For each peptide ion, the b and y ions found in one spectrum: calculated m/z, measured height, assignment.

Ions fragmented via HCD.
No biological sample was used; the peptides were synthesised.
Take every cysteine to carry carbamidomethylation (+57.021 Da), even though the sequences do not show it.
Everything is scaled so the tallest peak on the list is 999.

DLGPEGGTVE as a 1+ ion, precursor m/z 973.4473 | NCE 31
826.394; 191 <b9>
745.336; 914 <y8>
727.326; 999 <b8>
688.315; 914 <y7>
626.278; 276 <b7>
569.257; 244 <b6>
512.235; 361 <b5>
462.219; 181 <y5>
286.140; 202 <b3>

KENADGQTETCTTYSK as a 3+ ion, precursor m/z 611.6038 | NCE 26
1090.472; 240 <y9>
1074.470; 50 <b10>
989.424; 310 <y8>
973.422; 140 <b9>
860.382; 999 <y7>
844.380; 170 <b8>
759.334; 470 <y6>
743.332; 450 <b7>
615.273; 110 <b6>
599.304; 280 <y5>
558.252; 180 <b5>
545.740; 110 <y9++>
537.739; 120 <b10++>
498.256; 150 <y4>
495.216; 20 <y8++>
487.215; 40 <b9++>
443.225; 60 <b4>
430.695; 190 <y7++>
422.693; 180 <b8++>
397.208; 140 <y3>
380.171; 100 <y6++>
372.170; 60 <b7++>
308.140; 20 <b6++>
234.145; 150 <y2>
147.113; 60 <y1>

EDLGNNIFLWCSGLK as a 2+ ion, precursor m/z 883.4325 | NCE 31
1408.704; 150 <y12>
1351.683; 60 <y11>
1237.640; 150 <y10>
1123.597; 240 <y9>
1010.513; 999 <y8>
863.444; 450 <y7>
756.352; 40 <b7>
750.360; 589 <y6>
643.268; 60 <b6>
564.281; 420 <y5>
529.225; 40 <b5>
415.182; 10 <b4>
404.250; 190 <y4>
358.161; 30 <b3>
317.218; 80 <y3>
260.197; 30 <y2>
245.077; 240 <b2>
147.113; 60 <y1>

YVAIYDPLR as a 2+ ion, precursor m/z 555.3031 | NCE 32
946.536; 60 <y8>
847.467; 999 <y7>
776.430; 190 <y6>
663.346; 330 <y5>
500.283; 70 <y4>
385.256; 609 <y3>
334.176; 210 <b3>
263.139; 350 <b2>
175.119; 50 <y1>

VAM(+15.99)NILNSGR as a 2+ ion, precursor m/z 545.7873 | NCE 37
991.499; 30 <y9>
920.462; 50 <y8>
773.426; 509 <y7>
659.383; 260 <y6>
546.299; 999 <y5>
545.275; 20 <b5>
460.735; 10 <y8++>
433.215; 350 <y4>
432.191; 60 <b4>
319.172; 110 <y3>
318.148; 80 <b3>
232.140; 50 <y2>
175.119; 70 <y1>
171.113; 160 <b2>

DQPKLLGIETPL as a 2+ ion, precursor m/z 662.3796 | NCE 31
1095.604; 120 <b10>
1080.666; 40 <y10>
994.557; 50 <b9>
865.514; 30 <b8>
695.409; 40 <b6>
582.325; 30 <b5>
548.306; 10 <b10++>
540.837; 20 <y10++>
330.202; 90 <y3>
244.093; 90 <b2>
229.155; 999 <y2>

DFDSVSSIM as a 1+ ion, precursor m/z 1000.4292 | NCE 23
851.378; 586 <b8>
738.294; 478 <b7>
651.262; 717 <b6>
564.230; 999 <b5>
465.162; 456 <b4>
437.206; 174 <y4>
378.130; 217 <b3>
263.142; 65 <y2>
263.103; 130 <b2>

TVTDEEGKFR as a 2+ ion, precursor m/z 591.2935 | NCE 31
1080.532; 20 <y9>
981.464; 999 <y8>
880.416; 210 <y7>
765.389; 170 <y6>
636.346; 100 <y5>
540.770; 100 <y9++>
507.304; 150 <y4>
491.235; 639 <y8++>
450.282; 20 <y3>
440.712; 40 <y7++>
417.198; 20 <b4>
383.198; 50 <y6++>
322.187; 40 <y2>
302.171; 50 <b3>
201.123; 320 <b2>
175.119; 70 <y1>

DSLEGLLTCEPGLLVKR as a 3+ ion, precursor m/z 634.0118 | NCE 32
1285.730; 40 <y11>
1172.646; 250 <y10>
1071.598; 250 <y9>
911.567; 210 <y8>
849.485; 100 <y15++>
829.430; 10 <b8>
792.943; 430 <y14++>
782.525; 999 <y7>
728.421; 669 <y13++>
699.911; 130 <y12++>
685.472; 70 <y6>
643.368; 500 <y11++>
628.450; 20 <y5>
615.298; 50 <b6>
586.826; 470 <y10++>
536.303; 170 <y9++>
515.366; 100 <y4>
502.214; 60 <b5>
456.287; 20 <y8++>
445.193; 70 <b4>
402.282; 70 <y3>
391.766; 190 <y7++>
316.150; 110 <b3>
303.214; 90 <y2>
203.066; 210 <b2>
175.119; 130 <y1>

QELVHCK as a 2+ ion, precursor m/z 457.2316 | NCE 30
785.397; 60 <y6>
767.350; 60 <b6>
656.355; 410 <y5>
543.271; 420 <y4>
444.202; 999 <y3>
384.179; 80 <b6++>
328.681; 140 <y5++>
307.143; 739 <y2>
258.108; 140 <b2>
147.113; 180 <y1>

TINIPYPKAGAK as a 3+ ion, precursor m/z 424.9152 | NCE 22
831.472; 869 <y8>
734.420; 30 <y7>
586.345; 100 <y11++>
571.356; 190 <y6>
539.319; 10 <b5>
529.803; 859 <y10++>
472.782; 150 <y9++>
442.266; 20 <b4>
416.240; 999 <y8++>
329.182; 70 <b3>
286.182; 30 <y6++>
215.139; 330 <b2>
147.113; 10 <y1>